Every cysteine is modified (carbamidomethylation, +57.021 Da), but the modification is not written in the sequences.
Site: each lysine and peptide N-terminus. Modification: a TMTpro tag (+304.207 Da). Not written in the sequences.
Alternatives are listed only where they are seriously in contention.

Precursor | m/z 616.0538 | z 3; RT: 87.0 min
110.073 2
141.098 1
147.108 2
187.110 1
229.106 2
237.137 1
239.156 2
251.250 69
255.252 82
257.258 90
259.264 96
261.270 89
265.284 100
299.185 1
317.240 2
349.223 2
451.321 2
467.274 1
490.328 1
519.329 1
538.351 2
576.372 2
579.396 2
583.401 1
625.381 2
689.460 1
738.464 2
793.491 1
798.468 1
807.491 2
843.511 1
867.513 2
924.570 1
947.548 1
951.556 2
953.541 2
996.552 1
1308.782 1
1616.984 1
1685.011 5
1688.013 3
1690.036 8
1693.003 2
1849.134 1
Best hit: KLEELSSK (0.90)
Modified residues: only the fixed ones | Elemental formula: C64[13C]21H147N13[15N]6O24 | Mass error: +0.1 ppm | Bond coverage: 6 of 7 | Source protein: Fatty acid synthase (Fasn, G3GXD7) | Position in protein: 2179-2186 | Neutral mass: 1845.140 Da | Residues whose order the peaks leave open: K1-L2
Peak annotations: y1 at 451.321 | b3^2+ at 490.328 | y2 at 538.351 | y3 at 625.381 | y4 at 738.464 | y5 at 867.513 | y6 at 996.552 | b6 at 1308.782

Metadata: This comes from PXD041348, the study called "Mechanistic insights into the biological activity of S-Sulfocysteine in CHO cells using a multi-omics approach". Sample: Cricetulus griseus. Recorded for this sample: run type: fraction series; strain: CHO-K1 GS; material: cells; extract: tryptic peptides, high pH reversed-phase fraction; fraction: fraction 3. Enzyme used for proteolysis: trypsin. Instrument for these spectra: timsTOF Pro.